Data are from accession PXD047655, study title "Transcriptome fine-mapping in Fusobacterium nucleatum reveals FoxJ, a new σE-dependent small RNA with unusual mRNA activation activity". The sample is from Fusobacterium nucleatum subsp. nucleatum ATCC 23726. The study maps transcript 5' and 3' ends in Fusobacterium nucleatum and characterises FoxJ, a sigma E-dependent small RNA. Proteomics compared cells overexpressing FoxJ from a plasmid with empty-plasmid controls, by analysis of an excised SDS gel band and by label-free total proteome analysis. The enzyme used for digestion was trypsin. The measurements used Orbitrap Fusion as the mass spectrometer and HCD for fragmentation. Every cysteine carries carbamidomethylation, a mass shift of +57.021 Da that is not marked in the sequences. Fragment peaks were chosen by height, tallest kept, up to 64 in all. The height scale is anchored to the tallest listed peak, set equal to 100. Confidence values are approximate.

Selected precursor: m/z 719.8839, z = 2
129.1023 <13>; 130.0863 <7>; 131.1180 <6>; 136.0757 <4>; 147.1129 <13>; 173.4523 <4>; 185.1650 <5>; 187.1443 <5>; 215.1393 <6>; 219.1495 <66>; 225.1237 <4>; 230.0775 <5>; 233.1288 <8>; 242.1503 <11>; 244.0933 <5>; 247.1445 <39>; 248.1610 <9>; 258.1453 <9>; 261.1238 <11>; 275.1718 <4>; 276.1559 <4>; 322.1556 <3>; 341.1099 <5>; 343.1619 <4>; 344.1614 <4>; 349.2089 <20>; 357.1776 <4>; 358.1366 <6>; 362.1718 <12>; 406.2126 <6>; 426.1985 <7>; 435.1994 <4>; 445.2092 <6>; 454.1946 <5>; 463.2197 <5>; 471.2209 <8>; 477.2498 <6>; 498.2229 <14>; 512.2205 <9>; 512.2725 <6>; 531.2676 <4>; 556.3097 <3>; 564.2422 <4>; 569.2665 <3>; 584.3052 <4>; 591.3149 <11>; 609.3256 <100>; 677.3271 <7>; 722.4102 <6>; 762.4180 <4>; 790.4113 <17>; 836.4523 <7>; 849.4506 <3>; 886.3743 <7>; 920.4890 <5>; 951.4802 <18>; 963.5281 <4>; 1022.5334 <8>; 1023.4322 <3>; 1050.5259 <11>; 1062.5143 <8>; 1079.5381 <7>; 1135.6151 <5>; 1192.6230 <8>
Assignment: FVLQDNIPYTTK
How sure: high
PTMs: none; Chemical formula: C67H103N15O20; Monoisotopic mass: 1437.7504 Da; Error: +2.0 ppm; Cleavages seen: 10 of 11; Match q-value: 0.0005; From protein: DHHA1 domain protein (HMPREF0397_0090, D5RA55); Protein positions: 55-66; Taxon: Fusobacterium nucleatum
Interpreted peaks:
| m/z | ion |
|---|---|
| 129.1023 | y1-H2O+ |
| 130.0863 | y1-NH3+ |
| 136.0757 | imm(Y) |
| 147.1129 | y1+ |
| 219.1495 | a2+ |
| 230.0775 | internal DN |
| 233.1288 | internal PY-CO |
| 242.1503 | internal LQ |
| 244.0933 | internal QD |
| 247.1445 | b2+ |
| 248.1610 | y2+ |
| 261.1238 | internal PY |
| 343.1619 | internal DNI |
| 344.1614 | internal PYT-H2O |
| 349.2089 | y3+ |
| 357.1776 | internal LQD |
| 358.1366 | internal QDN |
| 362.1718 | internal PYT |
| 463.2197 | internal PYTT |
| 471.2209 | internal LQDN |
| 512.2725 | y4+ |
| 531.2676 | y9-H2O++ |
| 591.3149 | y5-H2O+ |
| 609.3256 | y5+ |
| 722.4102 | y6+ |
| 836.4523 | y7+ |
| 951.4802 | y8+ |
| 1062.5143 | y9-NH3+ |
| 1079.5381 | y9+ |
| 1192.6230 | y10+ |
Probable co-eluting peptide: SGLSDHTMGHLVATTAVAMGAK, 3+, precursor 719.03. Ions: b3+ 258.1453, y3+ 275.1718, y4+ 406.2126, y5+ 477.2498, y9+ 849.4506, b9+ 886.3743, y10+ 920.4890, b10+ 1023.4322